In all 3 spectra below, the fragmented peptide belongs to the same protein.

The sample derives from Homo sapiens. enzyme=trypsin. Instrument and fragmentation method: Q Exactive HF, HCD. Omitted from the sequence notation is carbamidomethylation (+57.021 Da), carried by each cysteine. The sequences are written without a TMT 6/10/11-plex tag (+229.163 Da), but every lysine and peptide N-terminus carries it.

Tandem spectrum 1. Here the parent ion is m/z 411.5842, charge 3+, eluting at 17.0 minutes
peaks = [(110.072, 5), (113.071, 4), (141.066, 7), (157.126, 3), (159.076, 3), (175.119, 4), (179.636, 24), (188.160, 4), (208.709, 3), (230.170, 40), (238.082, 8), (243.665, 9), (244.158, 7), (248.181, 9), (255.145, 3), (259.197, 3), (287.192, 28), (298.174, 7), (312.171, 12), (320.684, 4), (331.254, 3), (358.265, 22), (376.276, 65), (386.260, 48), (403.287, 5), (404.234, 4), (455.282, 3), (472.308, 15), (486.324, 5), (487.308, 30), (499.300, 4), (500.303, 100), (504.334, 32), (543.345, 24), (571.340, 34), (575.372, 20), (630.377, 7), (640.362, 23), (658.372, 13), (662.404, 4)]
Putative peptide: GVNASAQK, 0.99
Annotation:
| m/z | ion |
|---|---|
| 376.276 | y1 |
| 504.334 | y2 |
| 575.372 | y3 |
| 662.404 | y4 |
| 287.192 | b1 |
| 386.260 | b2 |
| 500.303 | b3 |
| 571.340 | b4 |
| 658.372 | b5 |
| 486.324 | y2-H2O |
| 487.308 | y2-NH3 |
| 244.158 | y2-NH3²⁺ |
| 640.362 | b5-H2O |
| 259.197 | a1 |
| 358.265 | a2 |
| 472.308 | a3 |
| 543.345 | a4 |
| 630.377 | a5 |
| 141.066 | internal AS-H2O |
| 159.076 | internal AS |
| 230.170 | tag ion |

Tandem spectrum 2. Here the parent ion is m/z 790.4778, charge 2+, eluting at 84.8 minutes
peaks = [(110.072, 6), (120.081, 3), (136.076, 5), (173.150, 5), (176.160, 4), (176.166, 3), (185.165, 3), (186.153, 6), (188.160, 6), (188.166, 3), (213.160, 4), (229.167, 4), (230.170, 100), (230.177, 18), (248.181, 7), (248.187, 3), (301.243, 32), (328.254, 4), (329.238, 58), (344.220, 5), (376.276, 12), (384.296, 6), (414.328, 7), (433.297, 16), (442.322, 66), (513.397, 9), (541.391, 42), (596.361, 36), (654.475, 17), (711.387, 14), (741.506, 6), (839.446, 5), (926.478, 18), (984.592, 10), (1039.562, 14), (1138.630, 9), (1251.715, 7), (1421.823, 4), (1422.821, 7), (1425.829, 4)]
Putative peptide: VLVLSQDYGK, 0.99
Annotation:
| m/z | ion |
|---|---|
| 376.276 | y1 |
| 433.297 | y2 |
| 596.361 | y3 |
| 711.387 | y4 |
| 839.446 | y5 |
| 926.478 | y6 |
| 1039.562 | y7 |
| 1138.630 | y8 |
| 1251.715 | y9 |
| 329.238 | b1 |
| 442.322 | b2 |
| 541.391 | b3 |
| 654.475 | b4 |
| 741.506 | b5 |
| 984.592 | b7 |
| 301.243 | a1 |
| 414.328 | a2 |
| 513.397 | a3 |
| 185.165 | internal LV-CO |
| 213.160 | internal LV |
| 136.076 | immonium Y |
| 230.170 | tag ion |

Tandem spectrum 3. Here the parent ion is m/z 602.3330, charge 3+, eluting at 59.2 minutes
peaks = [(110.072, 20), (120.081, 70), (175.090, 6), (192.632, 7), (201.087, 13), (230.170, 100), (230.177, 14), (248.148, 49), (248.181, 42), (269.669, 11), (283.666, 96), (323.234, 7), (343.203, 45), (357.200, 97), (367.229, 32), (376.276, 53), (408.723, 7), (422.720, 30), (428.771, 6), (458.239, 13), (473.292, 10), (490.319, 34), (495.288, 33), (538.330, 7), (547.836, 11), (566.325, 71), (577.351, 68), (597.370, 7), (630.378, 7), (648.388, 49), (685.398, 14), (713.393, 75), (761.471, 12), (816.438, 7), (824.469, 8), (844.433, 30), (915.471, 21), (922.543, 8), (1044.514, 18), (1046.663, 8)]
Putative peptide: HQAFMAELASNK, 0.99
Annotation:
| m/z | ion |
|---|---|
| 376.276 | y1 |
| 490.319 | y2 |
| 577.351 | y3 |
| 648.388 | y4 |
| 761.471 | y5 |
| 367.229 | b1 |
| 495.288 | b2 |
| 248.148 | b2²⁺ |
| 566.325 | b3 |
| 283.666 | b3²⁺ |
| 713.393 | b4 |
| 357.200 | b4²⁺ |
| 844.433 | b5 |
| 422.720 | b5²⁺ |
| 915.471 | b6 |
| 458.239 | b6²⁺ |
| 1044.514 | b7 |
| 473.292 | y2-NH3 |
| 630.378 | y4-H2O |
| 538.330 | a3 |
| 685.398 | a4 |
| 816.438 | a5 |
| 201.087 | internal AE |
| 110.072 | immonium H |
| 120.081 | immonium F |
| 230.170 | tag ion |

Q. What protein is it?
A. Spectrin beta chain, non-erythrocytic 1 (SPTBN1, Q01082).